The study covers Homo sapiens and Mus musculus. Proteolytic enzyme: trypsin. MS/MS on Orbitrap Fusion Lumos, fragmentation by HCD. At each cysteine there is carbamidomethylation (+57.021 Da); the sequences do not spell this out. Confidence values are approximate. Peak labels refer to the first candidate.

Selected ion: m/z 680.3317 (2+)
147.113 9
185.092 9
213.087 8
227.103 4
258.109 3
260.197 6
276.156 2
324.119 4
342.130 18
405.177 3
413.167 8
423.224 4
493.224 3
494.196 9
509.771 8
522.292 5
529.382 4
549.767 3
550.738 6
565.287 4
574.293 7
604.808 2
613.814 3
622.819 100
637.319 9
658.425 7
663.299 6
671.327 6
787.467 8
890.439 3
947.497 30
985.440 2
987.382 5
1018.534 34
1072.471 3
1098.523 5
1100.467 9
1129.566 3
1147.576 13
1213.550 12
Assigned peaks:
y1	147.113
y2	260.197
y4	529.382
y5	658.425
y6	787.467
y7	947.497
y8	1018.534
y8^2	509.771
y9	1147.576
y9^2	574.293
y10^2	622.819
b2	213.087
b3	342.130
b4	413.167
b8	987.382
b8^2	494.196
b9	1100.467
b9^2	550.738
b10	1213.550
y9-H2O	1129.566
y9-H2O^2	565.287
y10-H2O^2	613.814
b3-H2O	324.119
a2	185.092
a9	1072.471
precursor-H2O^2	671.327
internal PE	227.103
Call: DPEACEERILK
Confidence: confident
Also possible: none in contention
Mass error: -0.9 ppm; Cleavages seen: 10 of 10; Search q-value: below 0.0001; Protein: Centrosomal protein of 192 kDa (CEP192, Q8TEP8); Residues: 1718-1728; Stretches of unproven order: none